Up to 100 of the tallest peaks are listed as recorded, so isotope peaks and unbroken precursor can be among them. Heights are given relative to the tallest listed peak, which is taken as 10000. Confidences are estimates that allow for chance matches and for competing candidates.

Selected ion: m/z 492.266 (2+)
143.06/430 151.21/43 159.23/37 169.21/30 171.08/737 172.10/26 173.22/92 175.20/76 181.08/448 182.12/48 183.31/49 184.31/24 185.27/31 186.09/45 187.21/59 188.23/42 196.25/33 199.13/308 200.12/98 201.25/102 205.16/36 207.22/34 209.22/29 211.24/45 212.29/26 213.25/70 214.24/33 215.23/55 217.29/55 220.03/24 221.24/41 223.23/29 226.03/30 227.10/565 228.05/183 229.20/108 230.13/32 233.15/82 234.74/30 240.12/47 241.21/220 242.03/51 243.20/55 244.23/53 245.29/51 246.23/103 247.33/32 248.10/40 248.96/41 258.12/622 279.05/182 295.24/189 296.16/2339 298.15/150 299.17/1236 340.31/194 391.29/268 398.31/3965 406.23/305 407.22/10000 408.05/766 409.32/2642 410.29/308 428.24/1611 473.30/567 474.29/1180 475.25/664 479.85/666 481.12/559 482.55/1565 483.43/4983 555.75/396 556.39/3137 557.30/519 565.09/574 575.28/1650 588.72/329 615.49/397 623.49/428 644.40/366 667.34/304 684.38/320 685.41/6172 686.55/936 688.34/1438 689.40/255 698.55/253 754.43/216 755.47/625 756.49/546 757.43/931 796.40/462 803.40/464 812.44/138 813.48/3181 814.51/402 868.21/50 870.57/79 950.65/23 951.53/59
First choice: GLQEFLDR(+6), probability 99%
Modifications: a heavy SILAC label on R8
Monoisotopic mass: 982.5179 Da
Matched intensity: 73%
Bonds covered: 6 of 7
From protein: Nuclear pore complex protein Nup155 (NUP155, O75694)
Protein positions: 716-723
Protein's organism: Homo sapiens
Measured neutral mass: 982.517 Da
Order not fixed by the main ion series: G1-L2
Fragment assignments: a2 (143.06), b2 (171.08), y1 (181.08), y2 (296.16), b3 (299.17), y3-H2O (391.29), y6-H2O++ (398.31), y6++ (407.22), y3 (409.32), b4 (428.24), p-H2O++ (483.43), y4 (556.39), b5 (575.28), y5-H2O (667.34), y5 (685.41), y5 13C (686.55), b6 (688.34), b6 13C (689.40), y6-NH3 (796.40), b7 (803.40), y6 (813.48), y6 13C (814.51)

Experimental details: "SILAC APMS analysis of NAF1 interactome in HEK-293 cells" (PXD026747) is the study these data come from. Biological source: Homo sapiens. The digesting enzyme was trypsin. The instrument in this experiment was LTQ Orbitrap Elite. Fragment masses are of low resolution, good to about 0.5 m/z.